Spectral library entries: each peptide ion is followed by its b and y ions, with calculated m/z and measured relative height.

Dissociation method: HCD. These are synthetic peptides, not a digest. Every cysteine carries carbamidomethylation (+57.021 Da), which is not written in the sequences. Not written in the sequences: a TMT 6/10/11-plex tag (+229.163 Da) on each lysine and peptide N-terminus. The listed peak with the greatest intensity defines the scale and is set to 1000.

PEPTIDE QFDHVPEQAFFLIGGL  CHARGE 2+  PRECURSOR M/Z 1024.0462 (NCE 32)
- 132.102 | 10 <y1>
- 189.123 | 20 <y2>
- 246.145 | 30 <y3>
- 358.229 | 10 <b1>
- 359.229 | 40 <y4>
- 472.313 | 20 <y5>
- 505.297 | 10 <b2>
- 605.806 | 250 <b8 2+>
- 620.324 | 130 <b3>
- 641.325 | 830 <b9 2+>
- 714.859 | 1000 <b10 2+>
- 757.383 | 260 <b4>
- 788.393 | 900 <b11 2+>
- 844.935 | 330 <b12 2+>
- 845.435 | 210 <y15 2+>
- 856.451 | 740 <b5>
- 901.477 | 20 <b13 2+>
- 929.988 | 20 <b14 2+>
- 1082.547 | 40 <b7>
- 1191.641 | 10 <y11>
- 1210.605 | 20 <b8>
- 1281.642 | 40 <b9>
- 1428.711 | 30 <b10>
- 1575.779 | 10 <b11>

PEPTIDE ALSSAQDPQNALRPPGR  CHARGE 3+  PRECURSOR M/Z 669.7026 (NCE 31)
- 175.119 | 23 <y1>
- 301.207 | 23 <b1>
- 414.291 | 23 <b2>
- 426.246 | 58 <y4>
- 501.323 | 12 <b3>
- 553.315 | 1000 <y10 2+>
- 588.355 | 23 <b4>
- 659.393 | 23 <b5>
- 787.451 | 23 <b6>
- 791.431 | 47 <b13 2+>
- 797.408 | 23 <y15 2+>
- 853.950 | 23 <y16 2+>
- 902.478 | 465 <b7>
- 916.994 | 23 <b16 2+>

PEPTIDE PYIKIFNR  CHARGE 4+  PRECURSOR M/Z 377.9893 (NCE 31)
- 175.119 | 540 <y1>
- 289.162 | 110 <y2>
- 436.230 | 410 <y3>
- 453.790 | 1000 <y5 2+>
- 480.818 | 150 <b4 2+>
- 490.286 | 1000 <b2>
- 510.332 | 950 <y6 2+>
- 549.314 | 540 <y4>
- 591.863 | 20 <y7 2+>

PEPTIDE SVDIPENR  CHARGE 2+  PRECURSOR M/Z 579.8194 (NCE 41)
- 175.119 | 240 <y1>
- 289.162 | 330 <y2>
- 317.202 | 140 <b1>
- 416.271 | 80 <b2>
- 418.204 | 10 <y3>
- 515.257 | 190 <y4>
- 531.298 | 1000 <b3>
- 628.341 | 620 <y5>
- 644.382 | 300 <b4>
- 741.434 | 30 <b5>
- 743.368 | 40 <y6>
- 870.477 | 60 <b6>

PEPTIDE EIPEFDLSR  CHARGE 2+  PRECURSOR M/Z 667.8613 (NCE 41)
- 175.119 | 450 <y1>
- 262.151 | 110 <y2>
- 359.213 | 1000 <b1>
- 375.235 | 690 <y3>
- 472.297 | 600 <b2>
- 637.330 | 220 <y5>
- 698.392 | 340 <b4>
- 845.461 | 100 <b5>
- 863.426 | 480 <y7>
- 960.488 | 370 <b6>
- 976.510 | 270 <y8>
- 1160.604 | 80 <b8>

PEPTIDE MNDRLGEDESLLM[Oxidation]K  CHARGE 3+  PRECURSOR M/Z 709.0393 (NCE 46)
- 361.211 | 340 <b1>
- 373.694 | 190 <b4 2+>
- 376.276 | 710 <y1>
- 430.237 | 40 <b5 2+>
- 458.747 | 50 <b6 2+>
- 475.254 | 290 <b2>
- 523.269 | 160 <b7 2+>
- 580.782 | 1000 <b8 2+>
- 590.281 | 890 <b3>
- 645.303 | 320 <b9 2+>
- 688.819 | 250 <b10 2+>
- 745.361 | 110 <b11 2+>
- 746.382 | 70 <b4>
- 1045.530 | 50 <b7>
- 1160.557 | 210 <b8>
- 1289.599 | 60 <b9>
- 1376.631 | 70 <b10>

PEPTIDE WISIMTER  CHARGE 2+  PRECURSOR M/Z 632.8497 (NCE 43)
- 175.119 | 1000 <y1>
- 304.162 | 80 <y2>
- 405.209 | 60 <y3>
- 416.250 | 530 <b1>
- 529.334 | 300 <b2>
- 536.250 | 70 <y4>
- 616.366 | 690 <b3>
- 649.334 | 70 <y5>
- 729.450 | 320 <b4>
- 736.366 | 180 <y6>
- 849.450 | 210 <y7>
- 860.490 | 110 <b5>

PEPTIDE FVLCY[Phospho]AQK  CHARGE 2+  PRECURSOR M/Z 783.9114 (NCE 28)
- 376.276 | 1000 <y1>
- 377.239 | 360 <b1>
- 476.307 | 560 <b2>
- 504.334 | 100 <y2>
- 575.371 | 80 <y3>
- 589.391 | 290 <b3>
- 749.422 | 110 <b4>
- 978.432 | 230 <y5>
- 1063.489 | 70 <b6>
- 1091.516 | 550 <y6>
- 1190.584 | 210 <y7>
- 1191.547 | 520 <b7>